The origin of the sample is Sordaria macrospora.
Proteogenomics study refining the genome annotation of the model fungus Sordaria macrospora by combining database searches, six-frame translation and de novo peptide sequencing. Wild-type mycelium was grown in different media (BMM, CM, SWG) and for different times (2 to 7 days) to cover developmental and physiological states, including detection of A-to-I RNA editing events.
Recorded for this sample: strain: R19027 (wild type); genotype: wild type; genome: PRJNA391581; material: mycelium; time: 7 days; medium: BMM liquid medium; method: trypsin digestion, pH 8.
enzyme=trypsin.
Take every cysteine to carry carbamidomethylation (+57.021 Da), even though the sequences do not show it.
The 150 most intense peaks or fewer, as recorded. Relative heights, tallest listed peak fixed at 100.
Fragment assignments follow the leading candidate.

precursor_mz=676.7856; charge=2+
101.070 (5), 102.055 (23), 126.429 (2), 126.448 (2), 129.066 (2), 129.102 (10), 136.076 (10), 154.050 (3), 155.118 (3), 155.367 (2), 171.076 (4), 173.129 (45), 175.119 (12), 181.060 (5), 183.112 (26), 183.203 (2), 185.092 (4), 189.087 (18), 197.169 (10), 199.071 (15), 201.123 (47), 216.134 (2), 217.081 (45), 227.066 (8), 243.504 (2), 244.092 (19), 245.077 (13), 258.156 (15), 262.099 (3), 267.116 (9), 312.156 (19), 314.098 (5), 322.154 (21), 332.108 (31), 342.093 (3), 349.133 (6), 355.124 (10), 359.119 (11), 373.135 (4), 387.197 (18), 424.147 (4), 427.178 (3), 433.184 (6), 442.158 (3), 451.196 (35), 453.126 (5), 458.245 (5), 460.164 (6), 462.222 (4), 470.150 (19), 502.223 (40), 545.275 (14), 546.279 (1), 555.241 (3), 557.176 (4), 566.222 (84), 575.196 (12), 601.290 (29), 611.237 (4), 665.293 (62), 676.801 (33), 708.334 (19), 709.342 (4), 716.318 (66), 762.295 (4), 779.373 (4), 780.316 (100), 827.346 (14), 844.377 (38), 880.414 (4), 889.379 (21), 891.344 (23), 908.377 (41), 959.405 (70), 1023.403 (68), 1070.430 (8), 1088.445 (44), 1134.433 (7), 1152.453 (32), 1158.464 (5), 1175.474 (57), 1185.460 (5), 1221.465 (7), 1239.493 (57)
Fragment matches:
| m/z | ion |
|---|---|
| 175.12 | y1 |
| 322.15 | y2 |
| 451.20 | y3 |
| 566.22 | y4 |
| 665.29 | y5 |
| 780.32 | y6 |
| 908.38 | y7 |
| 1023.40 | y8 |
| 1152.45 | y9 |
| 1239.49 | y10 |
| 201.12 | b2 |
| 258.16 | y2-CH4SO |
| 387.20 | y3-CH4SO |
| 433.18 | y3-H2O |
| 502.22 | y4-CH4SO |
| 601.29 | y5-CH4SO |
| 716.32 | y6-CH4SO |
| 844.38 | y7-CH4SO |
| 891.34 | y7-NH3 |
| 959.41 | y8-CH4SO |
| 1088.45 | y9-CH4SO |
| 1134.43 | y9-H2O |
| 1175.47 | y10-CH4SO |
| 1221.47 | y10-H2O |
| 611.24 | y10-H2O++ |
| 183.11 | b2-H2O |
| 312.16 | b3-H2O |
| 427.18 | b4-H2O |
| 555.24 | b5-H2O |
| 173.13 | a2 |
| 189.09 | internal-SE-CO |
| 199.07 | internal-SE-H2O |
| 217.08 | internal-SE |
| 227.07 | internal-ED-H2O |
| 244.09 | internal-DQ |
| 245.08 | internal-ED |
| 314.10 | internal-SED-H2O |
| 332.11 | internal-SED |
| 355.12 | internal-EDQ-H2O |
| 359.12 | internal-DQD |
| 373.14 | internal-EDQ |
| 460.16 | internal-SEDQ |
| 101.07 | imm(Q) |
| 102.06 | imm(E) |
Peptide matches:
1. ISEDQDVDEM[Oxidation]R (confidence 99%)
Mods: oxidation on M10
Elemental formula: C52H85N15O25S
Calculated mass: 1351.5562 Da
Precursor mass error: +0.3 ppm
Explained intensity: 82%
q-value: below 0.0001
Organism: Sordaria macrospora